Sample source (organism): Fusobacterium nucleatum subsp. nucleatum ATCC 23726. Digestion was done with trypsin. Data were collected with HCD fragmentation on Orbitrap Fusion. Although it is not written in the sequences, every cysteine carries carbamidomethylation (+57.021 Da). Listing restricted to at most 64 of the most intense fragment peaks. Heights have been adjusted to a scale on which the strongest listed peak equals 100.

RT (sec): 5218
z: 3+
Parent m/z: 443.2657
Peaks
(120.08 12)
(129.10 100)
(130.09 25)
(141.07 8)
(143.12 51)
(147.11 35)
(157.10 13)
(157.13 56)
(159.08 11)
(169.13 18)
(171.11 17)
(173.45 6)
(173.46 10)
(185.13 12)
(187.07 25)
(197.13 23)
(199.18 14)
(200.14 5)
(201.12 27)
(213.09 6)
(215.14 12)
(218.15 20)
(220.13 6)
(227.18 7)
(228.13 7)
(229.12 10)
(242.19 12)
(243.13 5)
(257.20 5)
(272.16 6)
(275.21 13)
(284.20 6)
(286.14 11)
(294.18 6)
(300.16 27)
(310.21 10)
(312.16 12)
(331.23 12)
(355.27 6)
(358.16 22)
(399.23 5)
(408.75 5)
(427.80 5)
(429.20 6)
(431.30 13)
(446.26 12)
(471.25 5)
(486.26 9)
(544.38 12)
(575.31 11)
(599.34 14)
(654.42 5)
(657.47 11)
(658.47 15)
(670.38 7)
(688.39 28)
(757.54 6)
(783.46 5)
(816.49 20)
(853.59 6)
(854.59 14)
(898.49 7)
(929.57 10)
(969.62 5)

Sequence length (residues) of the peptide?
12 residues.

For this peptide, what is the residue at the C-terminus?
Lysine, written K.

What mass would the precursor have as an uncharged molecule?
1326.775 Da, the result of (m/z minus 1.00728) times 3.

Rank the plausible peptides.
VGEILKLEDLAK [99%]

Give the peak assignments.
129.10 (a2+); 130.09 (y1-NH3+); 147.11 (y1+); 157.10 (b2+); 200.14 (y2-H2O+); 201.12 (y2-NH3+); 218.15 (y2+); 286.14 (b3+); 300.16 (int. GEI); 331.23 (y3+); 355.27 (int. ILK); 358.16 (int. LED); 399.23 (b4+); 408.75 (y7++); 429.20 (int. EDLA); 446.26 (y4+); 471.25 (int. LEDL); 486.26 (int. KLED); 575.31 (y5+); 670.38 (y6-H2O+); 688.39 (y6+); 816.49 (y7+); 929.57 (y8+)

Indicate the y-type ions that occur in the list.
y1, y2, y3, y4, y5, y6, y7 and y8.